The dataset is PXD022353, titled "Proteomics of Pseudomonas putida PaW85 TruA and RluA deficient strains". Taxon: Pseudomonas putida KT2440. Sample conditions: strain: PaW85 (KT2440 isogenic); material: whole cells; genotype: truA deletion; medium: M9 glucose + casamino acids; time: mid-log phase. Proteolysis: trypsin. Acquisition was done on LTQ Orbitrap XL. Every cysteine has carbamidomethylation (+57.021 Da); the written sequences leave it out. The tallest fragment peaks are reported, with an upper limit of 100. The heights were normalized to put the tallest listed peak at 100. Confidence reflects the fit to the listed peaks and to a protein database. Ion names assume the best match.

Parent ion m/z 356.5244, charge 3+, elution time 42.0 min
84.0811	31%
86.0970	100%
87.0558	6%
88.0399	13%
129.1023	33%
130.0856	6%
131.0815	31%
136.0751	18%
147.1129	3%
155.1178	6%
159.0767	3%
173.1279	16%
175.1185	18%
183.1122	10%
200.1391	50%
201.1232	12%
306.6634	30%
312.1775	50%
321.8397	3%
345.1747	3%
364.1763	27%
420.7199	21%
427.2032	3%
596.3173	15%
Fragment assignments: {"imm. K-17": 84.08, "imm. L/I": 86.10, "a1": 87.06, "imm. D": 88.04, "y1": 175.12, "a2": 200.14, "y5(2+)": 306.66, "y2": 312.18, "y6(2+)": 364.18, "y7(2+)": 420.72, "y3": 427.20}
Putative IDs:
#1 NILDGKDHR | 99%
Modifications: none
Monoisotopic mass: 1066.5520 Da
Precursor error: -0.5 ppm
Share of listed intensity explained: 69%
Protein: Phospho-2-dehydro-3-deoxyheptonate aldolase (aroF-I, Q88KG6)
Residues: 58-66
Taxon: Pseudomonas putida
Precursor neutral mass: 1066.551 Da
Order not shown by the fragments: N1-I2, G5-K6